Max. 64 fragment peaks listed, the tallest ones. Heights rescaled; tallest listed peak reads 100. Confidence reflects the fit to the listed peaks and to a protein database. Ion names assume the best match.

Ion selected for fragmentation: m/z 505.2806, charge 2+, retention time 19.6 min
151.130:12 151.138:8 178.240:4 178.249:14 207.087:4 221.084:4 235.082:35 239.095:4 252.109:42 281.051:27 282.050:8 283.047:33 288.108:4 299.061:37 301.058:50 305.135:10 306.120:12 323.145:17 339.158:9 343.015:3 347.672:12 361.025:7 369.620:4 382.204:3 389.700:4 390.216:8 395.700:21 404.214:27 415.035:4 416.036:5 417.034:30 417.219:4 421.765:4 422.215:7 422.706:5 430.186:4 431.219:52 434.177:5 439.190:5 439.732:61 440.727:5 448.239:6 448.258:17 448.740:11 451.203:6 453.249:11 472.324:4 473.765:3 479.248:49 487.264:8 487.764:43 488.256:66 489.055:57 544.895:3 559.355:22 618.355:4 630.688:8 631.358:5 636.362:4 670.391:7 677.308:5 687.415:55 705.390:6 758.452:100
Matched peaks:
y4	472.324
y5	559.355
y6	687.415
y7	758.452
y8^2	448.258
b2	252.109
b3	323.145
b4	451.203
b6^2	347.672
b7^2	404.214
b8^2	439.732
y6-NH3	670.391
b2-NH3	235.082
b3-H2O	305.135
b3-NH3	306.120
b4-NH3	434.177
b6-NH3	677.308
b6-NH3^2	339.158
b7-NH3^2	395.700
b8-NH3^2	431.219
Hits:
1. NHAQSRIAL (very strong, 99%)
Modified residues: none
Elemental formula: C42H72N16O13
Explained intensity: 47%
Bond coverage: 8 of 8
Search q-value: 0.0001
Protein match: Serine/arginine repetitive matrix protein 2 (SRRM2, Q9UQ35)
Observed mass: 1008.547 Da

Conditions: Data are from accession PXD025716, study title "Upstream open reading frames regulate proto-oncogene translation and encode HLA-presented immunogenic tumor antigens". Source organism: Homo sapiens. Recorded for this sample: material: CD34-enriched hematopoietic progenitor cells from mobilized blood; clinical group: benign (no hematological malignancy); extract: HLA class I peptides (W6/32 immunoaffinity); method: nano-LC-MS/MS, Orbitrap Fusion Lumos, CID, positive. The workflow contained no protease digestion step. Fragmented by CID.